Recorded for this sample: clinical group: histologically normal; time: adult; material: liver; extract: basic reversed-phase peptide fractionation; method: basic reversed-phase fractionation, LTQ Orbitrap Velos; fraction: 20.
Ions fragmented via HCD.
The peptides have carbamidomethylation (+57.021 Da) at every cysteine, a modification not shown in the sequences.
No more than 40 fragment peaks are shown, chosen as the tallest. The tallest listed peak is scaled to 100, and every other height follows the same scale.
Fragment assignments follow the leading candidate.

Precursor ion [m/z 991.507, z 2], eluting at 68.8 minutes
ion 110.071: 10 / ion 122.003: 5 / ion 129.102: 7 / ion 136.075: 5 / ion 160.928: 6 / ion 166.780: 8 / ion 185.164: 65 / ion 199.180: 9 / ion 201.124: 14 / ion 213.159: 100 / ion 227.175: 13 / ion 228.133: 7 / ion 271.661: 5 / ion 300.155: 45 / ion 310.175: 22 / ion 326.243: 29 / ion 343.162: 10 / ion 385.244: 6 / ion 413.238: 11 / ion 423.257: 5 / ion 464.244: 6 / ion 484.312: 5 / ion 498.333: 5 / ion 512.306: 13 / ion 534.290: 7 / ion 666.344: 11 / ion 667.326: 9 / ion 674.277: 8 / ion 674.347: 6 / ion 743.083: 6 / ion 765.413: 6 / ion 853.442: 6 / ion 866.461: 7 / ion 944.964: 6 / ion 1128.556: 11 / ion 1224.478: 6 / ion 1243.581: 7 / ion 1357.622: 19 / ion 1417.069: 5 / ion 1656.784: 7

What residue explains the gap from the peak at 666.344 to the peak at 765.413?
A residue mass of 99.068, that of valine (V), matches the observed gap of 99.069.

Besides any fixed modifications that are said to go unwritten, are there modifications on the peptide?
Yes: deamidation on N10.

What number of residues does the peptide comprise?
Its length is 17 residues.

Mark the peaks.
310.18 -> y2, 423.26 -> y3, 666.34 -> y5, 765.41 -> y6, 866.46 -> y7, 1128.56 -> y9, 1243.58 -> y10, 1357.62 -> y11, 1656.78 -> y14, 213.16 -> b2, 326.24 -> b3, 512.31 -> b5, 129.10 -> y1-H2O, 534.29 -> y4-H2O, 185.16 -> a2, 484.31 -> a5, 199.18 -> internal LL-CO, 201.12 -> internal TV, 227.18 -> internal LL, 228.13 -> internal IN, 300.16 -> internal LAD, 343.16 -> internal DIN, 413.24 -> internal LLAD, 136.08 -> Imm-Y

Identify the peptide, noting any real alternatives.
1. VLLADINDFN[+0.9840]TVNEIYK [99%]

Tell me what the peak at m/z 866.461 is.
It is y7 at m/z 866.461: the last 7 residues (TVNEIYK), charge 1+.

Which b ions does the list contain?
b2, b3 and b5.